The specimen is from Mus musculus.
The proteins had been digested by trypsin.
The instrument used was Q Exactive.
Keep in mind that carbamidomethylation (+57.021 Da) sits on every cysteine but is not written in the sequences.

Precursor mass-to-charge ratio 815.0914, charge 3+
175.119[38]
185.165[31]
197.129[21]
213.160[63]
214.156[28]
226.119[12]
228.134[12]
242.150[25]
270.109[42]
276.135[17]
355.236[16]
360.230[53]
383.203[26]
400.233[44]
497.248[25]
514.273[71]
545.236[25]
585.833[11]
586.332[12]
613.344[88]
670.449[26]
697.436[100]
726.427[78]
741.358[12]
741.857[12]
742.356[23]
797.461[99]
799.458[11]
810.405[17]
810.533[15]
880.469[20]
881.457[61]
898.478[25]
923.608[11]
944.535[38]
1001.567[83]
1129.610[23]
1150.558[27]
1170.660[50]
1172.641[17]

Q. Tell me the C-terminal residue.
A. Arginine (R)

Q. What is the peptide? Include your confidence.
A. QLISTHFAPGDFQGFALVNPQR (near certain, 99%)

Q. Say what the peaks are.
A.
175.119	y(1)
185.165	LV-CO internal
213.160	LV internal
214.156	a(2)
226.119	PQ internal
242.150	b(2)
270.109	PGD internal
276.135	FQ internal
355.236	b(3)
383.203	y(3)-NH3
400.233	y(3)
497.248	y(4)-NH3
514.273	y(4)
545.236	PGDFQ internal
613.344	y(5)
726.427	y(6)
741.358	b(14)-H2O^2+
741.857	b(14)-NH3^2+
797.461	y(7)
810.405	b(7)-NH3
880.469	b(8)-H2O
881.457	b(8)-NH3
898.478	b(8)
944.535	y(8)
1001.567	y(9)
1129.610	y(10)
1150.558	b(11)-NH3

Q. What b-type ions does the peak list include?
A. b2, b3 and b8.

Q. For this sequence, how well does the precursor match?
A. theoretical_mz=815.0888; error=+3.2 ppm.

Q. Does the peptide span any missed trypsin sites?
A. No missed sites.

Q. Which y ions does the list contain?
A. y1, y3, y4, y5, y6, y7, y8, y9 and y10.